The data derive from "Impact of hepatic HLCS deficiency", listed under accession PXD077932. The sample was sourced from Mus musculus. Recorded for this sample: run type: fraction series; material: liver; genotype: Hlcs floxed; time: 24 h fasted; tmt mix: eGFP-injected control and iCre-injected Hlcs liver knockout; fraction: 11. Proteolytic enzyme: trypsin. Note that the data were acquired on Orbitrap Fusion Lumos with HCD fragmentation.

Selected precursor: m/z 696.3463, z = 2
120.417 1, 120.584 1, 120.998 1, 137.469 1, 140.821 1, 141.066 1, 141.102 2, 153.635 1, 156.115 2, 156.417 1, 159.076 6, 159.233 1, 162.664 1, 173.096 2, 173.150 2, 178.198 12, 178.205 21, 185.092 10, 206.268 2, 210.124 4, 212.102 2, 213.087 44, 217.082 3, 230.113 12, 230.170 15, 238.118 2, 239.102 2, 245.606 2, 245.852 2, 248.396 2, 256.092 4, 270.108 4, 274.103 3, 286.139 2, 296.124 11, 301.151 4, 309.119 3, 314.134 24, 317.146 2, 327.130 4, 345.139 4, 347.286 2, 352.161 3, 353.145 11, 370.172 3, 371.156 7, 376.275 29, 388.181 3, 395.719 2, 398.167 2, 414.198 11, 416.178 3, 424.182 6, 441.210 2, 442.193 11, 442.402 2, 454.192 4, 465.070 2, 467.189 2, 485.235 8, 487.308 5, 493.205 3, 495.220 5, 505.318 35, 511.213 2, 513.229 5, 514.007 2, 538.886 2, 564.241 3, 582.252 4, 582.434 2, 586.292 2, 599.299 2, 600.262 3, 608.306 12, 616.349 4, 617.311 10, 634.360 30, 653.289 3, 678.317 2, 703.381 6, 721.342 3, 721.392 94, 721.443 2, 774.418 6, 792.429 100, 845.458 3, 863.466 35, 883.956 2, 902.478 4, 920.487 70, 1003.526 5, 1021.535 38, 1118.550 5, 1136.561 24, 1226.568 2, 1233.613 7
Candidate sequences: {"GTPDTGAASEEK[+229.1629]": "near certain, 99%"}
PTMs: a TMT 6/10/11-plex tag on K12; Intensity explained: 82%; Bond coverage: 10 of 11; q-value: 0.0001; Taxon: Mus musculus; Observed mass: 1390.678 Da
Identified fragments: 141.066 b2-H2O | 159.076 b2 | 185.092 PD-CO internal | 212.102 TGA-H2O internal | 213.087 PD internal | 217.082 DT internal | 230.113 TGA internal | 230.170 tag ion | 238.118 b3-H2O | 256.092 DTG-H2O internal | 274.103 DTG internal | 296.124 TPD-H2O internal | 301.151 TGAA internal | 314.134 TPD internal | 345.139 DTGA internal | 353.145 b4-H2O | 371.156 b4 | 376.275 y1 | 442.193 PDTGA internal | 454.192 b5-H2O | 487.308 y2-H2O | 505.318 y2 | 511.213 b6-H2O | 513.229 PDTGAA internal | 582.252 b7-H2O | 600.262 b7 | 608.306 y10-H2O(2+) | 616.349 y3-H2O | 617.311 y10(2+) | 634.360 y3 | 653.289 b8-H2O | 703.381 y4-H2O | 721.392 y4 | 774.418 y5-H2O | 792.429 y5 | 845.458 y6-H2O | 863.466 y6 | 902.478 y7-H2O | 920.487 y7 | 1003.526 y8-H2O | 1021.535 y8 | 1118.550 y9-H2O | 1136.561 y9 | 1233.613 y10